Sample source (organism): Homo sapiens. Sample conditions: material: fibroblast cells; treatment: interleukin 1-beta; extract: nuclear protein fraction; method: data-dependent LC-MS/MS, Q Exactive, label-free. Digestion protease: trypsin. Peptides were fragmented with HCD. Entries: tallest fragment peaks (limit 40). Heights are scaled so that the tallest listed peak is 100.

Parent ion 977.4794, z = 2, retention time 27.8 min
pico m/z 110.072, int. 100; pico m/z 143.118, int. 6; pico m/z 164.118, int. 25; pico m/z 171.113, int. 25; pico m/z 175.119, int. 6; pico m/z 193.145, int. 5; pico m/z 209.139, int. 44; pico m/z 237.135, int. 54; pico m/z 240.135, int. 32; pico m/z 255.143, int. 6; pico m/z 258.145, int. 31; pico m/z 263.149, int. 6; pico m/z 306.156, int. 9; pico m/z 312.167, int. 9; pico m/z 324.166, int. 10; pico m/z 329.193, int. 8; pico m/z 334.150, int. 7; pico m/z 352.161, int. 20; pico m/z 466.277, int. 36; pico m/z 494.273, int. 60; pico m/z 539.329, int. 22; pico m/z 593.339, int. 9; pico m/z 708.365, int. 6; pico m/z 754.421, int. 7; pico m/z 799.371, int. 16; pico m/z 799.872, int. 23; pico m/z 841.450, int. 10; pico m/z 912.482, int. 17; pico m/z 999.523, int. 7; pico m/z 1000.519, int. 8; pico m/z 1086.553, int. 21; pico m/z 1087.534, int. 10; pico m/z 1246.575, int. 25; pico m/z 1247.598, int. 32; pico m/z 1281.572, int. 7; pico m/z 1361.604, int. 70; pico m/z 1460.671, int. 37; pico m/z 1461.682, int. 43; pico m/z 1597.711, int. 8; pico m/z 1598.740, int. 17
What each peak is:
mz,ion
175.12,y1 +R
329.19,y3 +GP
539.33,y5 +PL
754.42,y7 +SQ
841.45,y8 +S
912.48,y9 +A
999.52,y10 +S
1086.55,y11 +S
1246.58,y12 +C[+57.0215]
1361.60,y13 +D
1460.67,y14 +V
1597.71,y15 +H
799.37,y15(2+)
171.11,b2 +VA
258.15,b3 +S
494.27,b5 +VH
593.34,b6 +V
708.37,b7 +D
255.14,y2-NH3
312.17,y3-NH3
240.14,b3-H2O
143.12,a2
466.28,a5
209.14,VH-CO internal
237.14,VH internal
306.16,SVH-H2O internal
324.17,SVH internal
352.16,HVD internal
110.07,immonium H
799.87,y15(2+)+i
1000.52,y10+i
1461.68,y14+i
Rank 1: VASVHVDC[+57.0215]SSASSQPLGPR - secure
Modifications: carbamidomethylation on C8; Monoisotopic mass: 1952.9374 Da; Precursor mass error: +3.5 ppm; Cleavages seen: 14 of 18; Source protein: Collagen alpha-1(XVI) chain (COL16A1, Q07092); Species: Homo sapiens; Measured neutral mass: 1952.944 Da; Order not shown by the fragments: V1-A2, S13-Q14, P15-L16, G17-P18